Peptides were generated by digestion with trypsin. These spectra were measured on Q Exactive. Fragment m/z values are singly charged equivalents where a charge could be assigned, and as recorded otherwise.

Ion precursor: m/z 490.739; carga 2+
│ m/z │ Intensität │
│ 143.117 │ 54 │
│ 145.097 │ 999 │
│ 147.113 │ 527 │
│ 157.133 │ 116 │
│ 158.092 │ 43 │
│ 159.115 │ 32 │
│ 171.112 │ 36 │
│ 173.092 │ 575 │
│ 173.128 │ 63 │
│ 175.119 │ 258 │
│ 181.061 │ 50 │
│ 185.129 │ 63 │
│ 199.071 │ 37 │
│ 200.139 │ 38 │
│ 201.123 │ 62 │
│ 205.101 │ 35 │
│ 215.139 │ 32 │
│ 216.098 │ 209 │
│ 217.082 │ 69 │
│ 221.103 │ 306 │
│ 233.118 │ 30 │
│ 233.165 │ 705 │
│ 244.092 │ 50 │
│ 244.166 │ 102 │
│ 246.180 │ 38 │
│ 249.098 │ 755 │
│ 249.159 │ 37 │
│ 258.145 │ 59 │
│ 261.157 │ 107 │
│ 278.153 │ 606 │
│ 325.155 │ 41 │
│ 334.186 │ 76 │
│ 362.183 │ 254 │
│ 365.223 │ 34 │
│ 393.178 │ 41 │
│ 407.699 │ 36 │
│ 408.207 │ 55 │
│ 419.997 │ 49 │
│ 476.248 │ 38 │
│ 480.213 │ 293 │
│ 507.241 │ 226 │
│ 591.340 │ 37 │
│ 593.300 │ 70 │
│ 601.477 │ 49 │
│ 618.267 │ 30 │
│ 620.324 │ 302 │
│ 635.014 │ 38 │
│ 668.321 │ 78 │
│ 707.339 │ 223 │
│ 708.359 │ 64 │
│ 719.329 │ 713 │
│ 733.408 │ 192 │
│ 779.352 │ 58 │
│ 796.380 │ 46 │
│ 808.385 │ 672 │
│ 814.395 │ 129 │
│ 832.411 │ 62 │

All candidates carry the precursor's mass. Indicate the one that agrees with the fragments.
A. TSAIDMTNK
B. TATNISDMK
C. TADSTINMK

The answer is B.

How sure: 0.99
Fragment matches: a2 145.097; y1 147.113; b2 173.092; int. IS-28 173.128; int. IS 201.123; int. TN 216.098; y2 278.153; y3 393.178; y4 480.213; y5 593.300; y6 707.339; y7 808.385